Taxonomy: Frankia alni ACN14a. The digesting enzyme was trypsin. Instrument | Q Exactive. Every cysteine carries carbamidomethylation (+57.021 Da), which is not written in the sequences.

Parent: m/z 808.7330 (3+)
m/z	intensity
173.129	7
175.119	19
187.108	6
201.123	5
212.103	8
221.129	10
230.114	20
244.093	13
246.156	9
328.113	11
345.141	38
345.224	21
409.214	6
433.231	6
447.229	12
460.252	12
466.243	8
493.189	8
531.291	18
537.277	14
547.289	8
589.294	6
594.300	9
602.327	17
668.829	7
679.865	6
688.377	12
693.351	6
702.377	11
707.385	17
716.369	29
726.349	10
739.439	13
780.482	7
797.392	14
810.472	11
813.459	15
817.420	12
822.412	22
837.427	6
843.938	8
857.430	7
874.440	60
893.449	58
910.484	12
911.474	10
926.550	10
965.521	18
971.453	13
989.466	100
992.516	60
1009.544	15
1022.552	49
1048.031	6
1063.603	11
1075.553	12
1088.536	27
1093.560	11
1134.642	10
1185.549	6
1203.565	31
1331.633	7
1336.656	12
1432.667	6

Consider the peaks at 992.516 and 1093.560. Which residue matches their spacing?
Gap 101.044: threonine (T), residue mass 101.048.

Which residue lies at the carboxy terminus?
Arginine, written R.

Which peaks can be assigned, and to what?
175.119 is y1; 246.156 is y2; 345.224 is y3; 460.252 is y4; 531.291 is y5; 602.327 is y6; 716.369 is y7; 817.420 is y8; 409.214 is y8++; 874.440 is y9; 989.466 is y10; 1088.536 is y11; 1203.565 is y12; 1331.633 is y13; 1432.667 is y14; 201.123 is b2; 466.243 is b4; 537.277 is b5; 594.300 is b6; 707.385 is b7; 822.412 is b8; 893.449 is b9; 447.229 is b9++; 992.516 is b10; 1093.560 is b11; 547.289 is b11++; 1336.656 is b13; 668.829 is b13++; 971.453 is y10-H2O; 1185.549 is y12-H2O; 1075.553 is b11-H2O; 173.129 is a2; 212.103 is int. TQ-H2O; 230.114 is int. TQ; 244.093 is int. QD; 345.141 is int. TQD

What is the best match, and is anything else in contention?
SLQHAGIDAVTQDVDGTNAADVAR
Estimated confidence: confident, 99%
Likely co-fragmented peptide: FVFRGETKPNQVPDAPPVDLAK (3+), giving 739.439 is y7; 810.472 is y8; 837.427 is b7; 965.521 is b8; 1022.552 is y10